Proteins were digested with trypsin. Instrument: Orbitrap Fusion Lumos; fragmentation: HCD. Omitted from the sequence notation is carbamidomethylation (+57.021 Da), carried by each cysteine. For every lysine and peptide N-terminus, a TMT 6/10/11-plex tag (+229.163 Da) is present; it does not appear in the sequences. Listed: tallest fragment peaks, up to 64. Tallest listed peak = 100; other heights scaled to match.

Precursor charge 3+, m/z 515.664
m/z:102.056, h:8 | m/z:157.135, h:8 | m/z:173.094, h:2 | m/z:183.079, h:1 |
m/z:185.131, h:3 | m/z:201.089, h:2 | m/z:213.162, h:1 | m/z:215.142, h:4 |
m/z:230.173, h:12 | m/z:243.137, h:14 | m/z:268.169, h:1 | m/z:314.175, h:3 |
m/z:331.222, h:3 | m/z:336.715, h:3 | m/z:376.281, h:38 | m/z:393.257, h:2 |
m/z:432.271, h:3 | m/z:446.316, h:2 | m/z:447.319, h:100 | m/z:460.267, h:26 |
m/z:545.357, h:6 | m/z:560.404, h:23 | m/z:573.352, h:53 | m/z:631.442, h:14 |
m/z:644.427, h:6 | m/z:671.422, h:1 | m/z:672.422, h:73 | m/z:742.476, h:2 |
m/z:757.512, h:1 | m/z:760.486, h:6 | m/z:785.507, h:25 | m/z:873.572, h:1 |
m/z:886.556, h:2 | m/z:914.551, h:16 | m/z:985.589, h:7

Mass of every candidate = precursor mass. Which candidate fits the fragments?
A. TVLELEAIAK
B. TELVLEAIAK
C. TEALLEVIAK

B = TELVLEAIAK.

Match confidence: very high
Peak annotations:
mz,ion
376.281,y1
447.319,y2
560.404,y3
631.442,y4
760.486,y5
873.572,y6
331.222,b1
460.267,b2
573.352,b3
672.422,b4
785.507,b5
914.551,b6
985.589,b7
742.476,y5-H2O
432.271,a2
545.357,a3
644.427,a4
757.512,a5
886.556,a6
157.135,internal AI-CO
173.094,internal EA-CO
183.079,internal EA-H2O
185.131,internal AI
201.089,internal EA
213.162,internal LV
215.142,internal EL-CO
243.137,internal EL
314.175,internal LEA
102.056,imm E
230.173,cleaved tag